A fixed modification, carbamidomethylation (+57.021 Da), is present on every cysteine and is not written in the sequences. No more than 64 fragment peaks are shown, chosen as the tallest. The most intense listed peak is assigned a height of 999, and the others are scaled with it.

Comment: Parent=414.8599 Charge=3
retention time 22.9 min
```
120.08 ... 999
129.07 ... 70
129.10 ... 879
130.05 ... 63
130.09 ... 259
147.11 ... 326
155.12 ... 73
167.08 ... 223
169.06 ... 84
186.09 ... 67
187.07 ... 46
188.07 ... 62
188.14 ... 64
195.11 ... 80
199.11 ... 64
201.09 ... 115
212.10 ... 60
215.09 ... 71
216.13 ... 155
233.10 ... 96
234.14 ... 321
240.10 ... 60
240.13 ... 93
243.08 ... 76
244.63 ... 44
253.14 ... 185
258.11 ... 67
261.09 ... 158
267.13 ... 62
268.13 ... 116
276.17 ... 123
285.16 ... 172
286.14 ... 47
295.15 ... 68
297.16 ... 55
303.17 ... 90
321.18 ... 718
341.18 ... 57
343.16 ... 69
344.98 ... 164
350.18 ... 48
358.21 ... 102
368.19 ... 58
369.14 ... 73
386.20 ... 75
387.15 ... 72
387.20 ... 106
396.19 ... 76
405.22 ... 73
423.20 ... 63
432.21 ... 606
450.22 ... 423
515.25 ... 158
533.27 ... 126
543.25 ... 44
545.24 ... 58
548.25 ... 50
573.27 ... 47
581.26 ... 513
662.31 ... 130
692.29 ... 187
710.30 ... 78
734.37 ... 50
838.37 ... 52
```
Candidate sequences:
1. FKEGAEMESSK (high, 99%)
Theoretical neutral mass: 1241.5598 Da | Bonds covered: 9 of 10 | Source protein: Nucleotide exchange factor SIL1 (SIL1, Q9H173) | Protein's organism: Homo sapiens
What each peak is: 147.11 y1, 234.14 y2, 321.18 y3, 450.22 y4, 581.26 y5, 710.30 y6, 838.37 y8, 548.25 y10++, 276.17 b2, 405.22 b3, 533.27 b5, 662.31 b6, 129.10 y1-H2O, 130.09 y1-NH3, 216.13 y2-H2O, 303.17 y3-H2O, 432.21 y4-H2O, 692.29 y6-H2O, 387.20 b3-H2O, 129.07 internal GA, 169.06 internal EG-H2O, 187.07 internal EG, 201.09 internal AE, 233.10 internal EM-CO, 240.10 internal EGA-H2O, 243.08 internal EM-H2O, 258.11 internal EGA, 261.09 internal EM, 386.20 internal KEGA, 387.15 internal EGAE, 120.08 immonium F

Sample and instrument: The sample was sourced from Homo sapiens. The sample was digested using trypsin. The fragments were produced by HCD.